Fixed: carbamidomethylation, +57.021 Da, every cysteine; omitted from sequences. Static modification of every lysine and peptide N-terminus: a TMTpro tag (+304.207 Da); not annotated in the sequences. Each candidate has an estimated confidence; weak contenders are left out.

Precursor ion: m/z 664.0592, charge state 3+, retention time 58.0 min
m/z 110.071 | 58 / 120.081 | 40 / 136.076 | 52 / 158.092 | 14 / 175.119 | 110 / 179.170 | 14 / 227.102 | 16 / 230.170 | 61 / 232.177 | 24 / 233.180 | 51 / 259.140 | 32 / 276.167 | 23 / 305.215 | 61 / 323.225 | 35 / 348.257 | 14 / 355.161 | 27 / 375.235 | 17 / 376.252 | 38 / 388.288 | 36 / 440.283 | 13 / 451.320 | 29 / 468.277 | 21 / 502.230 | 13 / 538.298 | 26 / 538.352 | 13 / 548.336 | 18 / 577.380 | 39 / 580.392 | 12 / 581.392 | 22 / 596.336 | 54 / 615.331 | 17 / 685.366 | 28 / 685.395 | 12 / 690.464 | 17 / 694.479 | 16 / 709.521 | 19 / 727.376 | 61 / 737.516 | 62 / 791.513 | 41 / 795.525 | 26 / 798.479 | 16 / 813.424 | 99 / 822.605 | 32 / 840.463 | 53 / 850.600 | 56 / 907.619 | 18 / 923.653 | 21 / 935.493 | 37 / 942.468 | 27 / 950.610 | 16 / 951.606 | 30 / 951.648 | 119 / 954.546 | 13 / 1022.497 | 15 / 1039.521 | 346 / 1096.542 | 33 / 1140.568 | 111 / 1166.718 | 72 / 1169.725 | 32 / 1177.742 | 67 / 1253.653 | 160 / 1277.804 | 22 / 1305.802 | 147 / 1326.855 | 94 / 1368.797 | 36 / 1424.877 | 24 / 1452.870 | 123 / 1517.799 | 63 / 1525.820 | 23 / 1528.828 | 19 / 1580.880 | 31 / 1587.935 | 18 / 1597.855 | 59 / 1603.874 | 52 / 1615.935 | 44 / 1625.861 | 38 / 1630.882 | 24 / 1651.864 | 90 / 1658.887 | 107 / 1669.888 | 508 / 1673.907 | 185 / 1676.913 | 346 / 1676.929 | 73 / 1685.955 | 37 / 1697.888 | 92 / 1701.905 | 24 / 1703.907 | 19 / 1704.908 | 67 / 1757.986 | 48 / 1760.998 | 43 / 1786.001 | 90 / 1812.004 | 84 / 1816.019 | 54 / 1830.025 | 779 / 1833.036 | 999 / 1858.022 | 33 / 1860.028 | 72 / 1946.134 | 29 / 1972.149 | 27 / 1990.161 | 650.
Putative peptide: KLTPEQFYVTR, probability 99%
Modifications: only the fixed ones
Calculated monoisotopic mass: 1989.1544 Da
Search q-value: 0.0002
Neutral mass: 1989.156 Da
Assignments: 175.12 -> y1 +R | 276.17 -> y2 +T | 375.24 -> y3 +V | 538.30 -> y4 +Y | 685.37 -> y5 +F | 813.42 -> y6 +Q | 942.47 -> y7 +E | 1039.52 -> y8 +P | 1140.57 -> y9 +T | 1253.65 -> y10 +L | 737.52 -> b1 +K | 850.60 -> b2 +L | 951.65 -> b3 +T | 1177.74 -> b5 +PE | 1305.80 -> b6 +Q | 1452.87 -> b7 +F | 1615.94 -> b8 +Y | 158.09 -> y1-NH3 | 259.14 -> y2-NH3 | 1022.50 -> y8-NH3 | 709.52 -> a1 | 822.61 -> a2 | 923.65 -> a3 | 1277.80 -> a6 | 1424.88 -> a7 | 1587.94 -> a8 | 1990.16 -> prec | 355.16 -> PEQ internal | 502.23 -> PEQF internal | 120.08 -> immonium F | 136.08 -> immonium Y | 305.22 -> intact tag

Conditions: Species: Rattus norvegicus. Recorded for this sample: material: hippocampus; time: aged (70 weeks old at start); tmt mix: ethanol gavage and water gavage rats; fraction: 16. enzyme=trypsin. Source instrument: Q Exactive HF.